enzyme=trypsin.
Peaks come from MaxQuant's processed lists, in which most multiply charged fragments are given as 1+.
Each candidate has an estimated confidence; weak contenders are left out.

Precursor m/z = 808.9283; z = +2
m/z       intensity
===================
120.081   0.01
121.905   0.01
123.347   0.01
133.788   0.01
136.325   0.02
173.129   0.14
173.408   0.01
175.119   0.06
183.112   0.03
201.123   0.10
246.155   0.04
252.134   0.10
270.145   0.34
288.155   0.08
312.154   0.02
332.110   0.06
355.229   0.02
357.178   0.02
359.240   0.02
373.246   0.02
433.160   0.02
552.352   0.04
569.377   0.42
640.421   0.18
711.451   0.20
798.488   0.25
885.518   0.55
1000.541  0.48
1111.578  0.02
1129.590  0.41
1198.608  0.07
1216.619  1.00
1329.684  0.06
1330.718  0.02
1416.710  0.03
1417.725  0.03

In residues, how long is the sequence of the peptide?
16 residues.

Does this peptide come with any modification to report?
The answer is no.

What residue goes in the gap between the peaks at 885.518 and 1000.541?
The residue matching the gap of 115.023 is aspartate (D), residue mass 115.027.

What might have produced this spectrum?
{"LSSLSEDSSAAPLLAR": "almost certain, 99%"}

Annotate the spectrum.
* 173.129 = a2
* 175.119 = y1
* 183.112 = b2-H2O
* 201.123 = b2
* 246.155 = y2
* 270.145 = b3-H2O
* 288.155 = b3
* 332.110 = internal SED
* 359.240 = y3
* 552.352 = y5-NH3
* 569.377 = y5
* 640.421 = y6
* 711.451 = y7
* 798.488 = y8
* 885.518 = y9
* 1000.541 = y10
* 1111.578 = y11-H2O
* 1129.590 = y11
* 1198.608 = y12-H2O
* 1216.619 = y12

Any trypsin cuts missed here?
No missed cleavages.